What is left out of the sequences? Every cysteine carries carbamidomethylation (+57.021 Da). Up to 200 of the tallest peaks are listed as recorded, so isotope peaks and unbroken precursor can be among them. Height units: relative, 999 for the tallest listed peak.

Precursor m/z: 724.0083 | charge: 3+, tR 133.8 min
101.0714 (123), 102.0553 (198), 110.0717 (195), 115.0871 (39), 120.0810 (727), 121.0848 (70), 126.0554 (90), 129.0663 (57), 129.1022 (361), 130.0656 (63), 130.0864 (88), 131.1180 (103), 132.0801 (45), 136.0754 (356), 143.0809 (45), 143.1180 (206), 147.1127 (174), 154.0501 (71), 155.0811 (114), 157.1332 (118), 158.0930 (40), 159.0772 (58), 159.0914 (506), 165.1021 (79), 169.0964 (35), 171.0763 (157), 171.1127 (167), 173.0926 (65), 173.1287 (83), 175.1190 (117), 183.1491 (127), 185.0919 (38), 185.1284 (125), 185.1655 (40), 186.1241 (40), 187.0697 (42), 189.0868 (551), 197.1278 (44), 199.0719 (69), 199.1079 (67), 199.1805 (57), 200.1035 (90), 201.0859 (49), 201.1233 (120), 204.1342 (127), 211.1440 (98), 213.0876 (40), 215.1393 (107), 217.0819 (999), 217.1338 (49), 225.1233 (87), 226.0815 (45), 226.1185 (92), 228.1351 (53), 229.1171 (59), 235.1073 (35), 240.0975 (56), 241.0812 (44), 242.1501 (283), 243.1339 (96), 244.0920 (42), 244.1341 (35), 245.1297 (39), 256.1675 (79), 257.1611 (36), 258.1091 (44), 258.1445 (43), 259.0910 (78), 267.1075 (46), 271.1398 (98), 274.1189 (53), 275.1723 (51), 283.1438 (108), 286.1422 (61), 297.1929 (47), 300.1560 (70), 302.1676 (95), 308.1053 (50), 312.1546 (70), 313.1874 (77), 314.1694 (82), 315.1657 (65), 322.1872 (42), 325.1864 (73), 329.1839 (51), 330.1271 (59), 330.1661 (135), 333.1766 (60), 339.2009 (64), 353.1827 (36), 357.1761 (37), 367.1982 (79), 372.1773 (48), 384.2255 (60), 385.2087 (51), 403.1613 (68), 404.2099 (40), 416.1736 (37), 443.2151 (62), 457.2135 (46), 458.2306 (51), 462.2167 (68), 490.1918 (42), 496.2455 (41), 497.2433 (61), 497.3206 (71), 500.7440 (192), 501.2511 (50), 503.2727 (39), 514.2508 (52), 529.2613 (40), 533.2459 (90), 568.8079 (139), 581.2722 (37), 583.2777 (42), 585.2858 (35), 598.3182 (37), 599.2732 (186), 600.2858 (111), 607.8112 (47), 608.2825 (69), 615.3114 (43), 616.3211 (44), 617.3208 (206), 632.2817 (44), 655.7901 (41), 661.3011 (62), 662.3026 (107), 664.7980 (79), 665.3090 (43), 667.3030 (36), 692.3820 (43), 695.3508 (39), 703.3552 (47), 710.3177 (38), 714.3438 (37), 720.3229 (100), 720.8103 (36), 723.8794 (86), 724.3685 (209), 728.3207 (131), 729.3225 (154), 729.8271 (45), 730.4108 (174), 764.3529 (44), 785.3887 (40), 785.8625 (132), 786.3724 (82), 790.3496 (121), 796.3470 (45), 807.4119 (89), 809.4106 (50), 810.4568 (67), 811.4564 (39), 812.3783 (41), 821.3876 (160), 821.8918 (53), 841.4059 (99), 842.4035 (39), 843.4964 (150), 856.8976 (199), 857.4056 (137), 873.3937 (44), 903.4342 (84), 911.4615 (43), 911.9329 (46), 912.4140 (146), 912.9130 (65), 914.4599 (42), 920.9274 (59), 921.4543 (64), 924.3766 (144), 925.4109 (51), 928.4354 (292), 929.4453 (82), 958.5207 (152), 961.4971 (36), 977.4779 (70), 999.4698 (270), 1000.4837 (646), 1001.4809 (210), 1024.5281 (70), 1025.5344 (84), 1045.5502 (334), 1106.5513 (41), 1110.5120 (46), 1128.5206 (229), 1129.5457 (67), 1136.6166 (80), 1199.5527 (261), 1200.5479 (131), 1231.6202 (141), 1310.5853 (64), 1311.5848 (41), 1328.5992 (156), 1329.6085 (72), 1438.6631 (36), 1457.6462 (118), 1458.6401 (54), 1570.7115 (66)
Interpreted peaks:
- 101.0714: immonium Q
- 102.0553: immonium E
- 110.0717: immonium H
- 129.1022: y1-H2O
- 130.0864: y1-NH3
- 147.1127: y1
- 186.1241: y2-H2O
- 189.0868: a2
- 199.0719: b2-H2O
- 204.1342: y2
- 217.0819: b2
- 256.1675: internal AAL
- 271.1398: internal QAA
- 302.1676: a3
- 312.1546: b3-H2O
- 313.1874: internal LQA
- 314.1694: internal ALE
- 315.1657: y3-H2O
- 330.1271: internal EEA
- 330.1661: b3
- 333.1766: y3
- 372.1773: internal LEE
- 384.2255: internal LQAA
- 385.2087: internal AALE
- 443.2151: internal ALEE
- 458.2306: b4
- 462.2167: y4
- 529.2613: b5
- 581.2722: y5-H2O
- 583.2777: b6-NH3
- 599.2732: y5
- 600.2858: y11 2+
- 655.7901: y12-H2O 2+
- 664.7980: y12 2+
- 710.3177: y6-H2O
- 720.3229: y13-H2O 2+
- 720.8103: y13-NH3 2+
- 728.3207: y6
- 729.3225: y13 2+
- 729.8271: y13 2+ isotope
- 785.8625: y14 2+
- 812.3783: y15-H2O 2+
- 821.3876: y15 2+
- 821.8918: y15 2+ isotope
- 841.4059: y7
- 842.4035: y7 isotope
- 856.8976: y16 2+
- 857.4056: y16 2+ isotope
- 911.9329: y17-H2O 2+
- 912.4140: y17-NH3 2+
- 912.9130: y17-NH3 2+ isotope
- 920.9274: y17 2+
- 928.4354: y8
- 929.4453: y8 isotope
- 977.4779: y18 2+
- 999.4698: y9
- 1110.5120: y10-H2O
- 1128.5206: y10
- 1199.5527: y11
- 1200.5479: y11 isotope
- 1310.5853: y12-H2O
- 1311.5848: y12-H2O isotope
- 1328.5992: y12
- 1329.6085: y12 isotope
- 1457.6462: y13
- 1458.6401: y13 isotope
- 1570.7115: y14
Ranked matches: {"SELQAALEEAEASLEHEEGK": 0.99}
Mods: none; Precursor mass error: -2.0 ppm; Backbone bonds with an ion: 18 of 19; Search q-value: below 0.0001; Protein: Myosin-1 (Myh1, Q5SX40); Location: 1545-1564; Neutral mass: 2169.003 Da; Order taken from the database: S1-E2
Probably co-isolated: SEWSDLLNDLQK (2+), giving y2 275.1723, b3 403.1613, b4 490.1918, y5 617.3208, y6 730.4108, y7 843.4964, y8 958.5207, y9 1045.5502

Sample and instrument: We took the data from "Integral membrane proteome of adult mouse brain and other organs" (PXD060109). Sample organism: Mus musculus. Conditions of this sample: genotype: wild type; material: skeletal muscle; extract: integral membrane fraction (carbonate-extracted); time: adult. Enzyme: trypsin.